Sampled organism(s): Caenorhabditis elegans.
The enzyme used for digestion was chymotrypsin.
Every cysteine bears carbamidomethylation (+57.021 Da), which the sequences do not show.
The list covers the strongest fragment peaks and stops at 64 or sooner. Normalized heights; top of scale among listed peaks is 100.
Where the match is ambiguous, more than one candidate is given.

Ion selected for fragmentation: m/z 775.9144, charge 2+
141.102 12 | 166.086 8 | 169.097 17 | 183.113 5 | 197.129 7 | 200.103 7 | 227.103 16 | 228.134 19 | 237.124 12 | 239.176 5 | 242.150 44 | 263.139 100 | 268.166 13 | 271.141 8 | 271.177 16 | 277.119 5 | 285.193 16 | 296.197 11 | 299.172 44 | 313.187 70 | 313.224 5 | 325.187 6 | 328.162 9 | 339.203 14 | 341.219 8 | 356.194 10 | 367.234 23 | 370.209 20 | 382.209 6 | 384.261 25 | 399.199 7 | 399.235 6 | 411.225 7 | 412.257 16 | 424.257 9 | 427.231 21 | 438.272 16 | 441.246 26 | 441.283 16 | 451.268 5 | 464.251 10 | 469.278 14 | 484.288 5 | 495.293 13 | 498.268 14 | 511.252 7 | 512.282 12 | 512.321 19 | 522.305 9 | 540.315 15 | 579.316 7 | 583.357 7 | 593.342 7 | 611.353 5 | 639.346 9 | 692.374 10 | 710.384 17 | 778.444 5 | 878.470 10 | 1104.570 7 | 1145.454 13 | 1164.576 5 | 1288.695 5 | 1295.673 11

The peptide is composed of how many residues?
Peptide length = 15 residues.

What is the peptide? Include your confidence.
  APVDQKAPAPELAPF (confidence 0.99)

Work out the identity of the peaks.
263.139 [y(2)] | 169.097 [b(2)] | 710.384 [b(7)] | 268.166 [b(3)] | 512.282 [y(10)-NH3++] | 141.102 [a(2)] | 878.470 [b(9)] | 692.374 [b(7)-H2O] | 639.346 [b(6)] | 166.086 [y(1)] | 1104.570 [b(11)] | 511.252 [b(5)] | 579.316 [PAPELA internal] | 411.225 [APEL internal] | 1288.695 [b(13)] | 611.353 [a(6)]